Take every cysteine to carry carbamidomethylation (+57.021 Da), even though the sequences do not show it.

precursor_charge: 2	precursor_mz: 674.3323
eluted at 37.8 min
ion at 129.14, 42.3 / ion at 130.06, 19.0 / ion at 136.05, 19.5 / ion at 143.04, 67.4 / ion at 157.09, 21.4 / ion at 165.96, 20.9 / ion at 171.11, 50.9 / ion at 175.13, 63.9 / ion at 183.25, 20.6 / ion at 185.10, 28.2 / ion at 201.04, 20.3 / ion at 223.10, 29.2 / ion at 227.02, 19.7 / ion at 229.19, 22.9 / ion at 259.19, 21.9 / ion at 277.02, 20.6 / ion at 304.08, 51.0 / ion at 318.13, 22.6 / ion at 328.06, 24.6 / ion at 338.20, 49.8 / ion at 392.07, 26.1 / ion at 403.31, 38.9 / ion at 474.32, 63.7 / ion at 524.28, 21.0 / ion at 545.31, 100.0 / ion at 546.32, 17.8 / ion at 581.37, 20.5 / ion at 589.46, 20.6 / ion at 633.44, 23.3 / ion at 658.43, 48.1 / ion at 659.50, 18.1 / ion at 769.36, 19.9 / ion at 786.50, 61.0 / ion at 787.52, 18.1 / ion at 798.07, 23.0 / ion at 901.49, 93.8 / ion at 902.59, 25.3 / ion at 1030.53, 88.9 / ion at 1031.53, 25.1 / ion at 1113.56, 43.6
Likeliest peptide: AVM[Oxidation]EDQLAAVER, almost certain, 99%
Calculated monoisotopic mass: 1346.6500 Da | Precursor error: +0.0 ppm | Matched intensity: 64% | Bond coverage: 10 of 11 | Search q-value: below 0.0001 | Protein: Multifunctional fusion protein (cysNC, A0R241) | Protein positions: 33-44 | Taxon: Mycolicibacterium smegmatis | Observed mass: 1346.650 Da | Residues the ladder does not order: A1-V2
Fragment matches: 175.13 -> y1 +R | 304.08 -> y2 +E | 403.31 -> y3 +V | 474.32 -> y4 +A | 545.31 -> y5 +A | 658.43 -> y6 +L | 786.50 -> y7 +Q | 901.49 -> y8 +D | 1030.53 -> y9 +E | 589.46 -> y10++ +M[Oxidation] | 171.11 -> b2 +AV | 318.13 -> b3 +M[Oxidation] | 157.09 -> y1-H2O | 769.36 -> y7-NH3 | 143.04 -> a2 | 546.32 -> y5 isotope | 659.50 -> y6 isotope | 787.52 -> y7 isotope | 902.59 -> y8 isotope | 1031.53 -> y9 isotope

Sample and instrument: Sample species: Mycolicibacterium smegmatis. Conditions of this sample: material: whole cells; medium: Middlebrook 7H9; time: mid-exponential phase (OD600 0.8); genotype: nagA deletion mutant. The digestion used trypsin. The experiment used Orbitrap Fusion as its mass spectrometer. Fragment tolerance: 0.5 m/z.